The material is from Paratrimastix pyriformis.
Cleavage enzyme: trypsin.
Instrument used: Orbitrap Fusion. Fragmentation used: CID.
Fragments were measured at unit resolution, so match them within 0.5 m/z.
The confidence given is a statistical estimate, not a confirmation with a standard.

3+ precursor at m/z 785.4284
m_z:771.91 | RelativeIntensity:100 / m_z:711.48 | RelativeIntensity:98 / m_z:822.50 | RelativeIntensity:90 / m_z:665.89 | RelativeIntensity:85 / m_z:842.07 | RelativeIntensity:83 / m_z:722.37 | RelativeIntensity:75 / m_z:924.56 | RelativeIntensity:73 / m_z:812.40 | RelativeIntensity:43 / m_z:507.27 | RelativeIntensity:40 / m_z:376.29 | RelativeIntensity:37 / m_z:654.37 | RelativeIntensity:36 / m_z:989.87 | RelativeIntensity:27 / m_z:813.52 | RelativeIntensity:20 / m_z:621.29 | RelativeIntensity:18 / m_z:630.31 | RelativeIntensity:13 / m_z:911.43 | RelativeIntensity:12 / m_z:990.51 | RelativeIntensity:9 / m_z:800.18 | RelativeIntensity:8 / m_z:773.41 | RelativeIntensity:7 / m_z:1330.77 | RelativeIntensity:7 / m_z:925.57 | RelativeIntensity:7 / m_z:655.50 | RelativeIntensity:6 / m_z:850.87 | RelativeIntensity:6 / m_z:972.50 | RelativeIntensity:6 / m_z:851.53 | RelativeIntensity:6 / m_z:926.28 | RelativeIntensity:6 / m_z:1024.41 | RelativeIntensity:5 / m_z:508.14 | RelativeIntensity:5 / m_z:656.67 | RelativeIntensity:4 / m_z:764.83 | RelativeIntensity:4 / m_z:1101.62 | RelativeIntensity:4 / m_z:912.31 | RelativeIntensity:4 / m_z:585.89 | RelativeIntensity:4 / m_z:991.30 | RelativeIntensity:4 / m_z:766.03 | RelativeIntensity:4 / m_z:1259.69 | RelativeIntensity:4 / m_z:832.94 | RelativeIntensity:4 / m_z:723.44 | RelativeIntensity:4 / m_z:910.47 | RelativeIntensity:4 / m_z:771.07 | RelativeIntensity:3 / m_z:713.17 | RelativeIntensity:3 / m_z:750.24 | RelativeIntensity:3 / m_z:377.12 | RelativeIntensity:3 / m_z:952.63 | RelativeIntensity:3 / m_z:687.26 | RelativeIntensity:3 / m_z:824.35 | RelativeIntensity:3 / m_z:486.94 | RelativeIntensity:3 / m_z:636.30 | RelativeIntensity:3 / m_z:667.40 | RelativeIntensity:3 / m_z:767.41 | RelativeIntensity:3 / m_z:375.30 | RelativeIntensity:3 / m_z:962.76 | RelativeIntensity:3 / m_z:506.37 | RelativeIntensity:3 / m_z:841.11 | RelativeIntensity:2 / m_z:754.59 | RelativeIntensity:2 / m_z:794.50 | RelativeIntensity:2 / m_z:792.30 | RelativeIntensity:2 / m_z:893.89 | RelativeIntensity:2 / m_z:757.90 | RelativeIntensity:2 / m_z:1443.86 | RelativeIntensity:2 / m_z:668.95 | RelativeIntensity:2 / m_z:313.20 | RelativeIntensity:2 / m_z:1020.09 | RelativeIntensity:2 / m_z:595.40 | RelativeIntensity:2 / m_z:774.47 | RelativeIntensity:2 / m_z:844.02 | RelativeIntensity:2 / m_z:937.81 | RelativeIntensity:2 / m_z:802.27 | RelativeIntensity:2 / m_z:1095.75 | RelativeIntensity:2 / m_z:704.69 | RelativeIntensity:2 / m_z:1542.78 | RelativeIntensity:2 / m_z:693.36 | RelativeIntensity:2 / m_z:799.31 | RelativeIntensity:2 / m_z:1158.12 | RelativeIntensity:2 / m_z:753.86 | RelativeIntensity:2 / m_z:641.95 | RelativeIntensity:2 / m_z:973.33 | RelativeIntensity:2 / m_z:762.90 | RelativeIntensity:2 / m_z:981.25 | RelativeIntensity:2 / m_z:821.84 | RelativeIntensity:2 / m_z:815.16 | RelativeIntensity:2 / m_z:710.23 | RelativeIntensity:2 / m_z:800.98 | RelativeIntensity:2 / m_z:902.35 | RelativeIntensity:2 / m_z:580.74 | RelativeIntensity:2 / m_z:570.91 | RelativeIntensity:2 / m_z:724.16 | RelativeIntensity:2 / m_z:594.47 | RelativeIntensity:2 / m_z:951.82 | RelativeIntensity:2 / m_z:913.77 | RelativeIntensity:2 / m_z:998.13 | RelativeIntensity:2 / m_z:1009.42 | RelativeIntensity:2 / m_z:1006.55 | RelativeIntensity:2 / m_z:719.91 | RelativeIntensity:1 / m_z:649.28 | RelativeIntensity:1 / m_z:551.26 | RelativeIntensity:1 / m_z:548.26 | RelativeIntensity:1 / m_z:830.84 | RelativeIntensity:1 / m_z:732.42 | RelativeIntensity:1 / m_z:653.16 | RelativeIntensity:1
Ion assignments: 376.29 y1, 507.27 y2, 654.37 y3, 711.48 y4, 812.40 y5, 911.43 y6, 687.26 b5, 972.50 b8, 1101.62 b9, 1259.69 b11, 630.31 b11^2, 1330.77 b12, 665.89 b12^2, 1443.86 b13, 722.37 b13^2, 1542.78 b14, 771.91 b14^2, 822.50 b15^2, 924.56 b17^2, 989.87 b18^2, 794.50 y5-H2O, 585.89 b10-H2O^2, 621.29 b11-H2O^2, 842.07 b16-H2O^2, 377.12 y1 M+1, 508.14 y2 M+1, 655.50 y3 M+1, 813.52 y5 M+1, 912.31 y6 M+1, 973.33 b8 M+1
Possible identities:
* [TMT6plex]-ADASLDGLESAALVTGFMK[TMT6plex] (prob. 99%)
Modified residues: a TMT 6/10/11-plex tag on the N-terminus and a TMT 6/10/11-plex tag on K19 | Formula: C98[13C]8H174N22[15N]2O33S | Explained intensity: 82% | Cleavages seen: 11 of 18 | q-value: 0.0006 | Source protein: Narbonolide/10-deoxymethynolide synthase PikA1 (PAPYR_8948, A0ABQ8U9J5) | Protein positions: 13050-13068 | Observed mass: 2353.263 Da | Cleavage: one end was not made by the enzyme | Order not shown by the fragments: A1-L5, D6-L8, S10-A11